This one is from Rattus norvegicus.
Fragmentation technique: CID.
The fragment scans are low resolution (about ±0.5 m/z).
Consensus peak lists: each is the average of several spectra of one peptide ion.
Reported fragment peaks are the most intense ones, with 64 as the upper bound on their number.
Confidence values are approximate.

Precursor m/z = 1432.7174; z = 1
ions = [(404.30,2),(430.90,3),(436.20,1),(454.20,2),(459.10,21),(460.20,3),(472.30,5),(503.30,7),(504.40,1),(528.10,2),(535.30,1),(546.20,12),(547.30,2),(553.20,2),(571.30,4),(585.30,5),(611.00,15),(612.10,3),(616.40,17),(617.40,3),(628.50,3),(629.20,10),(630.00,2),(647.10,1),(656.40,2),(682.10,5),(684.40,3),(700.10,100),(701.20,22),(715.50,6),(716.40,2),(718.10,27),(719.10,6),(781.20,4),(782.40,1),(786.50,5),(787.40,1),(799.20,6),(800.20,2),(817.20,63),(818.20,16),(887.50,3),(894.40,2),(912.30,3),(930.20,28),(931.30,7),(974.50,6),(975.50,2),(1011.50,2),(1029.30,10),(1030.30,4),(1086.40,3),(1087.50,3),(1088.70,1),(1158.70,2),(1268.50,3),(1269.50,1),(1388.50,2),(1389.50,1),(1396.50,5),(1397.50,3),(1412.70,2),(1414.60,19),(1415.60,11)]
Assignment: C[Pyro-carbamidomethyl]MALSTAVLVGEAK - 0.99
Monoisotopic mass: 1431.7102 Da
Organism: Rattus norvegicus
Fragment assignments: 459.10 [b4] | 460.20 [b4 13C] | 546.20 [b5] | 547.30 [b5 13C] | 616.40 [y6] | 617.40 [y6 13C] | 700.10 [b7-H2O] | 701.20 [b7-H2O 13C] | 718.10 [b7] | 719.10 [b7 13C] | 817.20 [b8] | 818.20 [b8 13C] | 887.50 [y9] | 930.20 [b9] | 931.30 [b9 13C] | 1011.50 [b10-H2O] | 1029.30 [b10] | 1030.30 [b10 13C] | 1414.60 [parent-H2O]